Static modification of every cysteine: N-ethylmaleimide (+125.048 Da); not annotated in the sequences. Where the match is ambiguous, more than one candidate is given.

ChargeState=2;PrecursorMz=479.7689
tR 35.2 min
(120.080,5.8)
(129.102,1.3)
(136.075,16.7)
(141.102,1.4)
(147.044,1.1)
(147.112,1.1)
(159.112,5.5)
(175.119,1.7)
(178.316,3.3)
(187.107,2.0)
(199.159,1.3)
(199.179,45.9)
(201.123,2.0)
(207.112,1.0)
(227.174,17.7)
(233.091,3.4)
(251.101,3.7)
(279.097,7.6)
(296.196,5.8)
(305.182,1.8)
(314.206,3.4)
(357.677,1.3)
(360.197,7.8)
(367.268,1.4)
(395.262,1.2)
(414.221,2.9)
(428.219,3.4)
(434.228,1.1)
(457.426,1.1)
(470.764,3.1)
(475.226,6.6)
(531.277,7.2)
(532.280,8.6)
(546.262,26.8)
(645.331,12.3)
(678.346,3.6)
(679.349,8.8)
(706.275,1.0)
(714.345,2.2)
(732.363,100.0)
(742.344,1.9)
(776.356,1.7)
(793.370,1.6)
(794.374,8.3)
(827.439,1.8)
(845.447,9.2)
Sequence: LLSVADNAR, probability 99%
Elemental formula: C40H71N13O14
Calculated mass: 957.5243 Da
Precursor error: -1.1 ppm
Explained intensity: 72%
Bond coverage: 7 of 8
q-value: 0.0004
Protein match: NADPH:adrenodoxin oxidoreductase, mitochondrial (FGENESH: predicted gene_9.444, A0A0K3CKM0)
Fragment assignments: y1 = 175.119, y3 = 360.197, y4 = 475.226, y5 = 546.262, y6 = 645.331, y7 = 732.363, y8 = 845.447, b2 = 227.174, b3 = 314.206, y7-18^2+ = 357.677, y8-18 = 827.439, y8-18^2+ = 414.221, b3-18 = 296.196, b4-18 = 395.262, a2 = 199.179, p-18^2+ = 470.764, int SV-28 = 159.112, int SV = 187.107, int LS = 201.123

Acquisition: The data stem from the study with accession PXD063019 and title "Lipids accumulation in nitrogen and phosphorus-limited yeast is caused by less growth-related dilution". The study covers Yarrowia lipolytica and Rhodotorula toruloides. Experimental condition: strain: IFO0880; material: cells; method: label-free data-dependent acquisition, Orbitrap Fusion Lumos. Proteins were proteolysed with trypsin. The fragments were produced by HCD.